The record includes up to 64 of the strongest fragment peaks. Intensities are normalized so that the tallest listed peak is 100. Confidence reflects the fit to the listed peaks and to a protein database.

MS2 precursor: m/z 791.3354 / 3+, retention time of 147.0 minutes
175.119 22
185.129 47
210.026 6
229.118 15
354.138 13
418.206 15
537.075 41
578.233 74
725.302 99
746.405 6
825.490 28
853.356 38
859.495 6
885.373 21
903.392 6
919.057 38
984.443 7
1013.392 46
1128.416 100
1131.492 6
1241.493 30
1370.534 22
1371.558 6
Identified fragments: y1 = 175.119 | y3 = 418.206 | y4 = 578.233 | y5 = 725.302 | y6 = 853.356 | y7 = 1013.392 | y8 = 1128.416 | y9 = 1241.493 | y10 = 1370.534 | b2 = 185.129 | b9 = 903.392 | b11 = 1131.492 | b9-H2O = 885.373 | b10-H2O = 984.443 | internal VE = 229.118
Candidate: ALVDEC(+57.02)GGTVEIDC(+57.02)QFC(+57.02)NER
Confidence: confident
Intensity explained: 79% | Bond coverage: 11 of 19 | Protein: 33 kDa chaperonin (hslO, Q88R81) | Measured neutral mass: 2370.984 Da

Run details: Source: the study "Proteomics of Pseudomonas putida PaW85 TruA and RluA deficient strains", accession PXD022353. The analysed material came from Pseudomonas putida KT2440. Recorded for this sample: strain: PaW85 (KT2440 isogenic); material: whole cells; genotype: wild type; medium: M9 glucose + casamino acids; time: mid-log phase. The protease used was trypsin. The spectra were recorded on LTQ Orbitrap XL.